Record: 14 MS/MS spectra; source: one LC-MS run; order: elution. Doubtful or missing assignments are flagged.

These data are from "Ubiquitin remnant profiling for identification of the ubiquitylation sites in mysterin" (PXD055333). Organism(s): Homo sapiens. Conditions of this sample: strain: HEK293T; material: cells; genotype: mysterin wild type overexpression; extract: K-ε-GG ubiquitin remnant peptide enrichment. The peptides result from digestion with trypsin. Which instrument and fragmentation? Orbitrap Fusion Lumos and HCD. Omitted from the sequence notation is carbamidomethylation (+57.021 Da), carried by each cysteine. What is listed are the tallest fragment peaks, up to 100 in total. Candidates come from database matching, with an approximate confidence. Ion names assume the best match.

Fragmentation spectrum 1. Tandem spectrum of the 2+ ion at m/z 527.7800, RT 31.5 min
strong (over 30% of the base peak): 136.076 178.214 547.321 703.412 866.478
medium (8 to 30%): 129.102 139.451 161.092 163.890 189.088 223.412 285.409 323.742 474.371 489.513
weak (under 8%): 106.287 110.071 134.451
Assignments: 547.321 = y4+ | 703.412 = y6+ +GV | 866.478 = y7+ +Y | 189.088 = b2+ +ST | 129.102 = y1-H2O+ | 161.092 = a2+ | 136.076 = Y immonium
Proposed peptides:
1. STYGVTK[GG]GK | 85%

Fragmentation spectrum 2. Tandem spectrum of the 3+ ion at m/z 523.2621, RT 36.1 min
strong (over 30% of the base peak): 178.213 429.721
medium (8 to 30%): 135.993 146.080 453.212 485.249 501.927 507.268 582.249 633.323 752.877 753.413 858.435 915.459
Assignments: 453.212 = y3+ +YDR | 582.249 = y4+ +E | 858.435 = b7+ | 429.721 = b7++ | 485.249 = b8-NH3++
Proposed peptides:
1. K[GG]QSEGLTKEYDR | 55%
2. KQSEGLTK[GG]EYDR | 35%

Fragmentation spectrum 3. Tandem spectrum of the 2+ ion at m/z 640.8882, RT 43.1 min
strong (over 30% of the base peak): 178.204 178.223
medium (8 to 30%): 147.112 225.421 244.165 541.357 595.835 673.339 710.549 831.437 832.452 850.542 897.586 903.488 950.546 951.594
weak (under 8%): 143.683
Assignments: 147.112 = y1+ +K | 850.542 = y8+ | 951.594 = y9+ +T | 950.546 = b8+
Proposed peptides:
1. SK[GG]THAVLVALK | 90%

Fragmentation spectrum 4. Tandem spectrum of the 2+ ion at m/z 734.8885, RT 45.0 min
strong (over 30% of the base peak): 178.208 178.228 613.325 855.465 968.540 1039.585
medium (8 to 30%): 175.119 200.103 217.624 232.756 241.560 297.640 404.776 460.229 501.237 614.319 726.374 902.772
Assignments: 175.119 = y1+ +R | 613.325 = y5+ | 855.465 = y6+ +K[GG] | 968.540 = y7+ +I | 1039.585 = y8+ +A | 501.237 = b5+ | 614.319 = b6+ +I | 726.374 = p-NH3++ | 200.103 = internal AQ
Proposed peptides:
1. ETAQAIK[GG]GMHIR | 90%

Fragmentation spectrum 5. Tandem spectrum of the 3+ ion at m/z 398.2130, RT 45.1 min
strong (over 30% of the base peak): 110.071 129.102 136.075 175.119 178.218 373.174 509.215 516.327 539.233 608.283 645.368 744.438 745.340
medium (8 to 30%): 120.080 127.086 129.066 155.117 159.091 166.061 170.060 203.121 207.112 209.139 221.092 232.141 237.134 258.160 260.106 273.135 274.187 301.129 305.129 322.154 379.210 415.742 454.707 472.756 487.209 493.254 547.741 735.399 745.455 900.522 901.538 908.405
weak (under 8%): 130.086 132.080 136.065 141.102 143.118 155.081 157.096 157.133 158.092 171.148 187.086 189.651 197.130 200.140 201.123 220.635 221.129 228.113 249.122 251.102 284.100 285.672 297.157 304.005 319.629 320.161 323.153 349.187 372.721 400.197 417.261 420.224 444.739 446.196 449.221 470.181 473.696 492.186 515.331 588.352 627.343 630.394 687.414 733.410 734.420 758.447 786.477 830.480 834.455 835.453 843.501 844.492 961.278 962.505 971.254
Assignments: 175.119 = y1+ +R | 232.141 = y2+ +G | 379.210 = y3+ +F | 493.254 = y4+ +N | 735.399 = y5+ +K[GG] | 834.455 = y6+ +V | 962.505 = y7+ +Q | 158.092 = y1-NH3+ | 203.121 = a2+ | 120.080 = F immonium
Proposed peptides:
1. VMQVK[GG]NFGR | 90%
Likely co-fragmented peptide: VWYHVCSSR, charge 3, m/z 398.52; its peaks: 449.221 = b3+ | 509.215 = y4+ | 608.283 = y5+ | 745.340 = y6+ | 908.405 = y7+

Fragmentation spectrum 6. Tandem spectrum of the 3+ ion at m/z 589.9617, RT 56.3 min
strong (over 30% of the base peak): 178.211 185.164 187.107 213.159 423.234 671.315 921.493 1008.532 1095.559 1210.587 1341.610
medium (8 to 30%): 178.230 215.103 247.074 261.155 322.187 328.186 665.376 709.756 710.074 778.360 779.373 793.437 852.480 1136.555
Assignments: 322.187 = y2+ +FR | 423.234 = y3+ +T | 665.376 = y4+ +K[GG] | 793.437 = y5+ +Q | 921.493 = y6+ +Q | 1008.532 = y7+ +S | 1095.559 = y8+ +S | 1210.587 = y9+ +D | 1341.610 = y10+ +M | 671.315 = y10++ | 778.360 = y12++ +DV | 213.159 = b2+ +IV | 328.186 = b3+ +D | 185.164 = a2+ | 187.107 = internal VD-CO | 215.103 = internal VD | 247.074 = internal MD
Proposed peptides:
1. IVDVMDSSQQK[GG]TFR | 99%

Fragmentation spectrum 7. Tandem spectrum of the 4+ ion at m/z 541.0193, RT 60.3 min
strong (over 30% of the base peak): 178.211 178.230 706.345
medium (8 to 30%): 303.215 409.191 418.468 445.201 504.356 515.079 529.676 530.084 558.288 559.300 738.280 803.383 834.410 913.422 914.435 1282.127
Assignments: 303.215 = y2+ +KR | 706.345 = y7+ | 834.410 = y8+ +Q | 559.300 = y11++ +GLL | 445.201 = b3+ +SDK[GG] | 558.288 = b4+ +L | 913.422 = b7+ +PEE | 409.191 = y8-NH3++
Proposed peptides:
1. SDK[GG]LPEEMGLLQGSSGDKR | 90%

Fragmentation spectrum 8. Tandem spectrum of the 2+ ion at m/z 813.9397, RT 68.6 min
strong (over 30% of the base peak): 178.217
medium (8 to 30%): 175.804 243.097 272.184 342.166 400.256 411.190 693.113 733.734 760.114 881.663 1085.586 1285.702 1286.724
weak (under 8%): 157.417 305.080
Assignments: 400.256 = y4+ | 1085.586 = y9+ | 1285.702 = y11+ +SI | 243.097 = b2+ +[Acetyl]-AE | 342.166 = b3+ +V | 411.190 = b4-H2O+
Proposed peptides:
1. [Acetyl]-AEVSIDQSK[GG]LPGVK | 90%

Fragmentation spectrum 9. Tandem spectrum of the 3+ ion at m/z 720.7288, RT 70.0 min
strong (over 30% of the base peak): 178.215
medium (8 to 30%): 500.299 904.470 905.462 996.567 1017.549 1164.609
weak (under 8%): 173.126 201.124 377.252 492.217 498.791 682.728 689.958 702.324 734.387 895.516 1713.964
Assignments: 492.217 = y4+ | 904.470 = y7+ +GIK[GG] | 1017.549 = y8+ +L | 1164.609 = y9+ +F | 500.299 = b4+ | 895.516 = b8+ | 996.567 = b9+ +T | 498.791 = b9++
Proposed peptides:
1. FRPVPLGQTFLGIK[GG]CANK | 90%

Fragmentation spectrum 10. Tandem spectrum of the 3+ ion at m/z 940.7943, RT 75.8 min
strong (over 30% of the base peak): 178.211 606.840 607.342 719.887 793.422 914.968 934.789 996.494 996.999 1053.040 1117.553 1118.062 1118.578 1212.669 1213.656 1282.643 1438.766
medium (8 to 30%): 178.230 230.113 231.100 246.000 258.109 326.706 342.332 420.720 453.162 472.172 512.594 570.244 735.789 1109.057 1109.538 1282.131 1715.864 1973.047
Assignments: 1212.669 = y9+ | 606.840 = y9++ | 1438.766 = y11+ +PE | 719.887 = y11++ | 793.422 = y12++ +F | 914.968 = y14++ +NE | 996.494 = y15++ +Y | 1053.040 = y16++ +L | 1117.553 = y17++ +E | 1282.131 = y20++ +TEV | 258.109 = b2+ +QE | 1109.057 = y17-NH3++ | 570.244 = b5-NH3+ | 230.113 = a2+ | 934.789 = p-H2O+++ | 231.100 = internal ET | 607.342 = y9++ isotope | 996.999 = y15++ isotope | 1118.062 = y17++ isotope | 1282.643 = y20++ isotope
Proposed peptides:
1. QETEVELYNEFPEPIKLDK[GG]NDR | 45%
2. QETEVELYNEFPEPIK[GG]LDKNDR | 40%

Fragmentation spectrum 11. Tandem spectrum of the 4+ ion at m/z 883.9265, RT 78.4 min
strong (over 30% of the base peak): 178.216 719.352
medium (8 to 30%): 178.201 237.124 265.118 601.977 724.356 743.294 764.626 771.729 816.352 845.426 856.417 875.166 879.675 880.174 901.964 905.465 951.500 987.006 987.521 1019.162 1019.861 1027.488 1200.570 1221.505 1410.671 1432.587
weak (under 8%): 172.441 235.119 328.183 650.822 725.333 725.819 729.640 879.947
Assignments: 719.352 = y6+ | 856.417 = y7+ +H | 650.822 = y11++ | 724.356 = y12++ +F | 845.426 = y13++ +K[GG] | 901.964 = y14++ +L | 951.500 = y15++ +V | 987.006 = y16++ +A | 1410.671 = y23++ | 265.118 = b2+ +TY | 1221.505 = b10+ | 1432.587 = b12+ +PN | 816.352 = b14++ +QA | 237.124 = a2+ | 879.675 = p-NH3++++ | 235.119 = internal PH
Proposed peptides:
1. TYVDPHTYEDPNQAVLK[GG]FTTEIHPSCVTR | 90%

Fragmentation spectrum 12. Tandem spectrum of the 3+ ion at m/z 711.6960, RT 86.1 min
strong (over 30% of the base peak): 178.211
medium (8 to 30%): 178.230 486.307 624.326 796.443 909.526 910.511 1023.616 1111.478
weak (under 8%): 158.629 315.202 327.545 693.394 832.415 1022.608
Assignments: 796.443 = y5+ | 909.526 = y6+ +L | 1022.608 = y7+ +L | 1111.478 = b10+
Proposed peptides:
1. KEDFSSMSAQLLYK[GG]MIK | 60%

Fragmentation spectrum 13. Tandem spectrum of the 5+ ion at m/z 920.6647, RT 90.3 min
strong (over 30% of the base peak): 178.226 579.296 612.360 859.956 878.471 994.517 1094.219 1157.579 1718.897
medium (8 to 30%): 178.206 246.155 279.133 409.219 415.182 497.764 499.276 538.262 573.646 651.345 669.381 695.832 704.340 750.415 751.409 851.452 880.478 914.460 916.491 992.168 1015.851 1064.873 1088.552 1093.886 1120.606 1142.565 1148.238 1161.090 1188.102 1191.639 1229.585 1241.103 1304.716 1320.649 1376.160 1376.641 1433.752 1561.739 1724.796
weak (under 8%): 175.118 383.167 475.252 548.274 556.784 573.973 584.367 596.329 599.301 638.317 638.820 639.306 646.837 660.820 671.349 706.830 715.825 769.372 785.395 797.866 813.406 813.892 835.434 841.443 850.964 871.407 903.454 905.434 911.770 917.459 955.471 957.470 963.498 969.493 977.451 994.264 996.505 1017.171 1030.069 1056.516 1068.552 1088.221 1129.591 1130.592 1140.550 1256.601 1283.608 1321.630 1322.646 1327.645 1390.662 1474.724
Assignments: 175.118 = y1+ +R | 246.155 = y2+ +A | 409.219 = y3+ +Y | 538.262 = y4+ +E | 651.345 = y5+ +I | 750.415 = y6+ +V | 878.471 = y7+ +Q | 1120.606 = y8+ +K[GG] | 1191.639 = y9+ +A | 596.329 = y9++ | 1304.716 = y10+ +L | 1433.752 = y11+ +E | 1718.897 = y14+ +PST | 859.956 = y14++ | 573.646 = y14+++ | 916.491 = y15++ +I | 1188.102 = y20++ | 992.168 = y25+++ | 1015.851 = y26+++ +A | 1064.873 = y27+++ +F | 1093.886 = y28+++ +S | 1148.238 = y29+++ +Y | 499.276 = b4+ | 612.360 = b5+ +L | 669.381 = b6+ +G | 880.478 = b8+ +PN | 994.517 = b9+ +N | 497.764 = b9++ | 1157.579 = b10+ +Y | 579.296 = b10++ | 1320.649 = b11+ +Y | 660.820 = b11++ | 704.340 = b12++ +S | 1283.608 = b22++ | 851.452 = y14-NH3++ | 1140.550 = b10-NH3+ | 1390.662 = b12-NH3+ | 695.832 = b12-NH3++ | 769.372 = b13-NH3++ | 584.367 = a5+ | 1129.591 = a10+ | 383.167 = internal GPNN | 415.182 = internal PSTE | 599.301 = internal PSTELA | 1094.219 = y28+++ isotope | 1130.592 = a10+ isotope
Proposed peptides:
1. RGWVLGPNNYYSFASQQQKPEDTTIPSTELAK[GG]QVIEYAR | 99%

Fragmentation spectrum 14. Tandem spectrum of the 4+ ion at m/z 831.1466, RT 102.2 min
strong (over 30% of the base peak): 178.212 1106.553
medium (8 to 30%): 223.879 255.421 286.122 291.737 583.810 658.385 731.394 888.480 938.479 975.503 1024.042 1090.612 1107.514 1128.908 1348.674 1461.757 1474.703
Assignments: 658.385 = y5+ | 888.480 = y7+ +TE | 975.503 = y8+ +S | 1106.553 = y9+ +M | 1348.674 = y10+ +K[GG] | 1461.757 = y11+ +L | 731.394 = y11++ | 938.479 = y15++ | 286.122 = b3-H2O+
Proposed peptides:
1. MATVWDEAEQDGIGEEVLK[GG]MSTEEIIQR | 90%